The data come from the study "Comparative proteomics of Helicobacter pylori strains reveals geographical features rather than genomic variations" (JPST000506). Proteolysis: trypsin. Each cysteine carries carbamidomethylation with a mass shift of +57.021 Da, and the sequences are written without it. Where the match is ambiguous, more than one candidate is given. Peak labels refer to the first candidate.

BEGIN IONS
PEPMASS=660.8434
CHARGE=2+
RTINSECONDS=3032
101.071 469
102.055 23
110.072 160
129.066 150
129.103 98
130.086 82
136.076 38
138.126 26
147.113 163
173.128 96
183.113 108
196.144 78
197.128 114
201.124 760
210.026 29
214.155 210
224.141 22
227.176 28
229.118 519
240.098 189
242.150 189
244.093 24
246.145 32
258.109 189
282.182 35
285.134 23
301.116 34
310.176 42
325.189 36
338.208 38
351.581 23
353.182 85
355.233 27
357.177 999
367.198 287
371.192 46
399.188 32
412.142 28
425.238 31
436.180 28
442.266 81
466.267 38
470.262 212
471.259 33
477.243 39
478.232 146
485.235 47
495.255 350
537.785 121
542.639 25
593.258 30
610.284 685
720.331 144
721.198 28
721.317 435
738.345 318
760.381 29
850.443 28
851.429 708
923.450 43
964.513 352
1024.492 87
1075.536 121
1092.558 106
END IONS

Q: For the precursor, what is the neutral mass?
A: 1319.672 Da; that is (m/z − 1.00728) times 2.

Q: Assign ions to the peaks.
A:
147.113,y1 +K
310.176,y2 +Y
367.198,y3 +G
495.255,y4 +Q
850.443,y7 +LQN
1092.558,y9 +EI
229.118,b2 +VE
129.103,y1-H2O
130.086,y1-NH3
477.243,y4-H2O
478.232,y4-NH3
720.331,y6-NH3
1075.536,y9-NH3
537.785,y9-H2O++
201.124,a2
355.233,internal-ILQ
101.071,Q immonium
102.055,E immonium
136.076,Y immonium

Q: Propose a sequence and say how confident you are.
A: VEEILQNQGYK
Est. probability: 0.99
Competing matches: n/a

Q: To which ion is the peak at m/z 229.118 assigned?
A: Peak m/z 229.118 -> b2: the first 2 residues (VE), charge 1+.

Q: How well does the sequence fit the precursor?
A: The calculated m/z comes out at 660.8433, for an error of +0.1 ppm.